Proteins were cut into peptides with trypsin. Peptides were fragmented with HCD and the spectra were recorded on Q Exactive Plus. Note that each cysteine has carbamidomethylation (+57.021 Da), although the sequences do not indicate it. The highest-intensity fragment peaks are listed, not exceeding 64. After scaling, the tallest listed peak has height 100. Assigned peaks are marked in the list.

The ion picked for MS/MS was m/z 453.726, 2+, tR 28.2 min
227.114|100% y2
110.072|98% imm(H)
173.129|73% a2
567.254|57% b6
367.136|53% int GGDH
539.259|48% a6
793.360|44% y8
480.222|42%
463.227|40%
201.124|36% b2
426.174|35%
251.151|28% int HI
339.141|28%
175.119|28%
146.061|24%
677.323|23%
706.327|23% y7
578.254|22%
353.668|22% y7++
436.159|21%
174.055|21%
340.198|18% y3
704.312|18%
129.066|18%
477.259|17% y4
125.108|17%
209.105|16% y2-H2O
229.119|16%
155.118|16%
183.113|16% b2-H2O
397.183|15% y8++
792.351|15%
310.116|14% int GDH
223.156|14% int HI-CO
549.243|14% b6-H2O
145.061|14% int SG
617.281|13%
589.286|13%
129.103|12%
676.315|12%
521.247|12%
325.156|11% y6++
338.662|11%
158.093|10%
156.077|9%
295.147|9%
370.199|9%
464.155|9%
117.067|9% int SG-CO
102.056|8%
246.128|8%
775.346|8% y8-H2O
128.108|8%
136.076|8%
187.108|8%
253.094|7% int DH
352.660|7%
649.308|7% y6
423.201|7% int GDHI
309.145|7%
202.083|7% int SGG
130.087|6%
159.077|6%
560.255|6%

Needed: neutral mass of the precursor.
905.437 Da, calculated as (m/z − 1.00728) × 2.

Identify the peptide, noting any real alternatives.
LSGGDHIHA - very high

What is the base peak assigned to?
The annotation at m/z 227.114 is y2, which stands for the last 2 residues (HA), charge 1+.

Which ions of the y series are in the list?
y2, y3, y4, y6, y7 and y8.